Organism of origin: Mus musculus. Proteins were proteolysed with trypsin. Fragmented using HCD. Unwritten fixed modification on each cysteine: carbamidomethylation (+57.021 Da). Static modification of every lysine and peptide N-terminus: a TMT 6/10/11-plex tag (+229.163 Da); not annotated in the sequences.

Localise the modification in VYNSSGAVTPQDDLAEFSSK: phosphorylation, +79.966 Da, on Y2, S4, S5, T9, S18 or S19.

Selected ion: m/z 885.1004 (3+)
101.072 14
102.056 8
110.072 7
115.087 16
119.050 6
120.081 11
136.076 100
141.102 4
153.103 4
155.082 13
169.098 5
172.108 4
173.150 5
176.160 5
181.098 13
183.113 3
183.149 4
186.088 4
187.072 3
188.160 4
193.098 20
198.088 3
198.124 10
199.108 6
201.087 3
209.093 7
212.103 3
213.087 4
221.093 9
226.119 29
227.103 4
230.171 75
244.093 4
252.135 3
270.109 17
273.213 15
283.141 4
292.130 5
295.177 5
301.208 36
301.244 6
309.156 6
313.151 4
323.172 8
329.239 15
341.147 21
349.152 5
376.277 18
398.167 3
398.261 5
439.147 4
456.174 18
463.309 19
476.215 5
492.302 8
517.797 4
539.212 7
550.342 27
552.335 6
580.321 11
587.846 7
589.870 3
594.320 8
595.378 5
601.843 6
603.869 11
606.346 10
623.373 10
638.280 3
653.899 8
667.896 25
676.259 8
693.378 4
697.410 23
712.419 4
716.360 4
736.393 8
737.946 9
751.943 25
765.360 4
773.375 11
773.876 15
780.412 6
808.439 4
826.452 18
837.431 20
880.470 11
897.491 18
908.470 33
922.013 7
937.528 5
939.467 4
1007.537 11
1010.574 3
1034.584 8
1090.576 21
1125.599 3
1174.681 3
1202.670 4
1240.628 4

Result: site T9, VYNSSGAVT(+79.97)PQDDLAEFSSK. b6+ at 837.431, b7+ at 908.470 and b8+ at 1007.537 will fit T9 but will not fit S5. Looking at b6+ at 837.431, b7+ at 908.470 and b8+ at 1007.537, the match is with T9, not with S4. Fits T9, not Y2: b6+ at 837.431, b7+ at 908.470 and b8+ at 1007.537.

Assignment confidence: 99%
Marked peaks:
101.072: immonium Q
102.056: immonium E
120.081: immonium F
136.076: immonium Y
230.171: cleaved tag
301.244: a1+
329.239: b1+
341.147: int. PQD
376.277: y1+
456.174: int. PQDD
463.309: y2+
492.302: b2+
550.342: y3+
606.346: b3+
693.378: b4+
697.410: y4+
780.412: b5+
808.439: y5-H2O+
826.452: y5+
837.431: b6+
880.470: y6-NH3+
897.491: y6+
908.470: b7+
1007.537: b8+
1010.574: y7+
1090.576: b9-H3PO4+
1125.599: y8+
1240.628: y9+